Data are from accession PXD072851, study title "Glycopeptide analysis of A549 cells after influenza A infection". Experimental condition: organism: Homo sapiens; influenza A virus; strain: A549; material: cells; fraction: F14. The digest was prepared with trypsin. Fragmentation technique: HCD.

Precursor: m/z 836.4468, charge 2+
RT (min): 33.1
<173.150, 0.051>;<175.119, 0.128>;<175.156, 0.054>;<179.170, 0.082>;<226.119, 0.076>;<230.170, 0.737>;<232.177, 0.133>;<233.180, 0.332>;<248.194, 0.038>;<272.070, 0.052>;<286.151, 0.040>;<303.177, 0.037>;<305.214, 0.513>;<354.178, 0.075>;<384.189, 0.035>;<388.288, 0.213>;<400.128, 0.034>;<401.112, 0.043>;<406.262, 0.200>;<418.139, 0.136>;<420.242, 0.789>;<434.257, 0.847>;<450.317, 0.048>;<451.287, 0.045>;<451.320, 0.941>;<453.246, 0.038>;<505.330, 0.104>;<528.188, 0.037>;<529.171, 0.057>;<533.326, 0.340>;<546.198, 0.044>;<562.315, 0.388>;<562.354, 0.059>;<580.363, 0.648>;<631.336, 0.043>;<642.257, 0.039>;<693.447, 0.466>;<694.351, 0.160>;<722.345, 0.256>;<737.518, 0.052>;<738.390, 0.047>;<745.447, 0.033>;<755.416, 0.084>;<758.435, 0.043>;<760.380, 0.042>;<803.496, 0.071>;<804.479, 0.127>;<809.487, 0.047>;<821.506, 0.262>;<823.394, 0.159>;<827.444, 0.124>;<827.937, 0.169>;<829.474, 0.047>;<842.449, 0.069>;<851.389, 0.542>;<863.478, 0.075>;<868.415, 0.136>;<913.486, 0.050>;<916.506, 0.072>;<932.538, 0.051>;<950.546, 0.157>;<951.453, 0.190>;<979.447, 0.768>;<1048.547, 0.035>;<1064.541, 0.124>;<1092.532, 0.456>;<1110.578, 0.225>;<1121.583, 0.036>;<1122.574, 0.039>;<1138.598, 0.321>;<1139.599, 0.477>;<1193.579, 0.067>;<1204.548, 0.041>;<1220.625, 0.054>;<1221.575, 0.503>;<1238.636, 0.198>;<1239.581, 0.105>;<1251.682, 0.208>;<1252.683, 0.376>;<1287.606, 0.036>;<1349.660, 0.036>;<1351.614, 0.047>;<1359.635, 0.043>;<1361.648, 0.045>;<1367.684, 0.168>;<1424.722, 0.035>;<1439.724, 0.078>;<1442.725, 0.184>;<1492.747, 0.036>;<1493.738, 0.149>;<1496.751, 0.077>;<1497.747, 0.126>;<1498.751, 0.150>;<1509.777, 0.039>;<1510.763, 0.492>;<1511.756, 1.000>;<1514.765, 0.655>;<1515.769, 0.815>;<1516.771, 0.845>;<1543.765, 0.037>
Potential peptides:
  [TMTpro]-EQC[Carbamidomethyl]EQLEK[TMTpro]	0.99
Modified residues: a TMTpro tag on the N-terminus, carbamidomethylation on C3 and a TMTpro tag on K8; Molecular formula: C58[13C]14H120N14[15N]4O24S; Matched intensity: 45%; Cleavages seen: 7 of 7; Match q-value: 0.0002; Observed mass: 1670.879 Da
Matched peaks:
305.214	cleaved tag
400.128	QC[Carbamidomethyl]E-H2O internal
406.262	a1+
418.139	QC[Carbamidomethyl]E internal
434.257	b1+
451.320	y1+
546.198	QC[Carbamidomethyl]EQ internal
562.315	b2+
562.354	y2-H2O+
580.363	y2+
693.447	y3+
694.351	a3+
722.345	b3+
803.496	y4-H2O+
804.479	y4-NH3+
821.506	y4+
823.394	a4+
827.444	precursor-H2O++
827.937	precursor-NH3++
851.389	b4+
932.538	y5-H2O+
950.546	y5+
951.453	a5+
979.447	b5+
1064.541	a6+
1092.532	b6+
1110.578	y6+
1193.579	a7+
1204.548	b7-NH3+
1220.625	y7-H2O+
1221.575	b7+
1238.636	y7+